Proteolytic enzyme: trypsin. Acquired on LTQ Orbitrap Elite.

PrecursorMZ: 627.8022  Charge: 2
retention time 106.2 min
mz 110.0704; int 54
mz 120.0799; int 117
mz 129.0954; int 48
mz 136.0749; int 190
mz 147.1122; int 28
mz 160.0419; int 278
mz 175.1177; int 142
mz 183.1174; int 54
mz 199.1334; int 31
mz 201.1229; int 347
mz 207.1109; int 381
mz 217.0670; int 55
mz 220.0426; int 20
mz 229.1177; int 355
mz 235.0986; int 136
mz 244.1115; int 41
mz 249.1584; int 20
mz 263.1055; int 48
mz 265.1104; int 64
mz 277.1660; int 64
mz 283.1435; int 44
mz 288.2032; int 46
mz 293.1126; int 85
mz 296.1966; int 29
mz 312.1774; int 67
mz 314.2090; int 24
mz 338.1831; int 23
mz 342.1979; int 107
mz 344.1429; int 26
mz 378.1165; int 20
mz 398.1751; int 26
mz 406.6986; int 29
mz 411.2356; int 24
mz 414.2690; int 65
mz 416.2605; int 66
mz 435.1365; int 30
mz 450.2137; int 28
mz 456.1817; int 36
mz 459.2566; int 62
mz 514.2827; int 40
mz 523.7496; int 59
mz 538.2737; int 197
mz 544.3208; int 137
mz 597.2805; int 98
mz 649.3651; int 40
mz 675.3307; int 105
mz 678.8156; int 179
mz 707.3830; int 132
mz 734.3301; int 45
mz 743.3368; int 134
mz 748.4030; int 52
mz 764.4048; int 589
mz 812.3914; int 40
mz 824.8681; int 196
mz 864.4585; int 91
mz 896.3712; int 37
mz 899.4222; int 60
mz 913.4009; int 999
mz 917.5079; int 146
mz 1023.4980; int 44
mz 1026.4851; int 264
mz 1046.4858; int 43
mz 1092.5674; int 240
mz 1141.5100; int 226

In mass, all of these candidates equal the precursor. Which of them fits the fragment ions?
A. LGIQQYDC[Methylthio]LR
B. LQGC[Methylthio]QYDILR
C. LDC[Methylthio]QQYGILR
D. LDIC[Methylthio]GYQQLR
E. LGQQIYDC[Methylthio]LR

D (LDIC[Methylthio]GYQQLR). The b and y ions that match come to 3 for A, 3 for B, 6 for C, 11 for D and 3 for E.

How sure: almost certain, 99%
Fragment ions: 913.4009 [y7]; 764.4048 [y6]; 229.1177 [b2]; 201.1229 [a2]; 1026.4851 [y8]; 1141.5100 [y9]; 136.0749 [Imm-Y]; 175.1177 [y1]; 544.3208 [y4]; 707.3830 [y5]; 342.1979 [b3]; 416.2605 [y3]; 288.2032 [y2]; 896.3712 [y7-NH3]; 435.1365 [int. DIC[Methylthio]G]; 314.2090 [a3]; 378.1165 [int. DIC[Methylthio]]